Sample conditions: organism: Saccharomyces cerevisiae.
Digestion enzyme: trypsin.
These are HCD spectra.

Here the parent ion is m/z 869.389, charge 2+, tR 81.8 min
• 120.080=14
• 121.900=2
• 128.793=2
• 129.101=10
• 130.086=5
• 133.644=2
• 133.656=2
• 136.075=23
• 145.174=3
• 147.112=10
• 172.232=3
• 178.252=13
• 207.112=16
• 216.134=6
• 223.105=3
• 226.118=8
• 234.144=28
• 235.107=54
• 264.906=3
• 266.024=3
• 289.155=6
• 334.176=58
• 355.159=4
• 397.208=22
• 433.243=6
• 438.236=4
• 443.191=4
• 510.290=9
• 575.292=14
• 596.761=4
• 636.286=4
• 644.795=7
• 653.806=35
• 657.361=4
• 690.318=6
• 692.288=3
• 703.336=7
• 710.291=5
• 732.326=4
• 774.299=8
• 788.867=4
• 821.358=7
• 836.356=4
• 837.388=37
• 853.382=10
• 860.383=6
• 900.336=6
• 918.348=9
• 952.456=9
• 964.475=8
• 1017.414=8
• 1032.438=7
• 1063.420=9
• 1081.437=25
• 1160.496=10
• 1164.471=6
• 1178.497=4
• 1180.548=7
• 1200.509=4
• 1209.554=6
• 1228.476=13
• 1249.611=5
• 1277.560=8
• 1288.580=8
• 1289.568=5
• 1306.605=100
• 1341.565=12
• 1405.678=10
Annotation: 837.388 -> precursor-CH4SO 2+ | 234.144 -> y(2) | 136.075 -> imm. Y | 397.208 -> y(3) | 120.080 -> imm. F | 1228.476 -> b(11) | 1341.565 -> b(12) | 147.112 -> y(1) | 129.101 -> y(1)-H2O | 510.290 -> y(4) | 918.348 -> b(9) | 964.475 -> y(8) | 774.299 -> b(7) | 1017.414 -> b(10)-CH4SO | 1277.560 -> y(11)-H2O | 1180.548 -> y(10) | 216.134 -> y(2)-H2O | 860.383 -> precursor-H2O 2+ | 900.336 -> b(9)-H2O | 130.086 -> y(1)-NH3 | 657.361 -> y(5) | 443.191 -> b(4)
First choice: PPTM(+15.99)DTDGSYFLYSK - 99%
Modifications: oxidation on M4
Theoretical neutral mass: 1736.7604 Da
Matched intensity: 33%
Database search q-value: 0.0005
Precursor neutral mass: 1736.763 Da
Termini: one end was not made by the enzyme
Order not shown by the fragments: P1-M4, T6-D7, G8-S9